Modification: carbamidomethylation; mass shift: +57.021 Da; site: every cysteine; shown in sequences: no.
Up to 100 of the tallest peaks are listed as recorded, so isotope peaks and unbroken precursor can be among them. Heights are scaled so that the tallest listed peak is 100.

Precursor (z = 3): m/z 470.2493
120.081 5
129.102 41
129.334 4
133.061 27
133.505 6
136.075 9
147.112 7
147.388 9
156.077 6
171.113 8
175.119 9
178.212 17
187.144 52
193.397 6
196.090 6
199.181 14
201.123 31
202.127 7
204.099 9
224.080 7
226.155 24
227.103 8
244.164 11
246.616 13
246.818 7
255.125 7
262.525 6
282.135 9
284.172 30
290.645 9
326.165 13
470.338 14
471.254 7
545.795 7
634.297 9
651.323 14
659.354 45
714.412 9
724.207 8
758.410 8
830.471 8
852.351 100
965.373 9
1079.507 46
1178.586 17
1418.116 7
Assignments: b2-H2O++ at 120.081, y1-H2O at 129.102, y1 at 147.112, b4-NH3++ at 246.616, b4++ at 255.125, b5-NH3++ at 282.135, y2 at 284.172, b5++ at 290.645, b6++ at 326.165, b6-NH3 at 634.297, b6 at 651.323, y5 at 659.354, y6 at 758.410
Peptide: KQHDAAVDFLHK
Certainty: near certain
Other candidates: none in contention
Modifications: none
Formula: C63H97N19O18
Mass error: +0.1 ppm
Bonds covered: 6 of 11
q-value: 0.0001
Order not shown by the fragments: K1-D4, D8-L10

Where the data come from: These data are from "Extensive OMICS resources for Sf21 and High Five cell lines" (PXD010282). The study's record names Spodoptera frugiperda and Trichoplusia ni. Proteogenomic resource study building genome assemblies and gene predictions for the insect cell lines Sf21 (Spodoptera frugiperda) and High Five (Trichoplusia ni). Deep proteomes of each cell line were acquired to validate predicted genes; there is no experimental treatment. Recorded for this sample: strain: High Five; material: cells; extract: tryptic peptides, high pH reversed-phase prefractionated; method: MaxQuant Andromeda peak list, HCD FTMS. Digestion enzyme: trypsin. Multiply charged fragments may be listed at their singly charged m/z, since the data were charge-deconvoluted.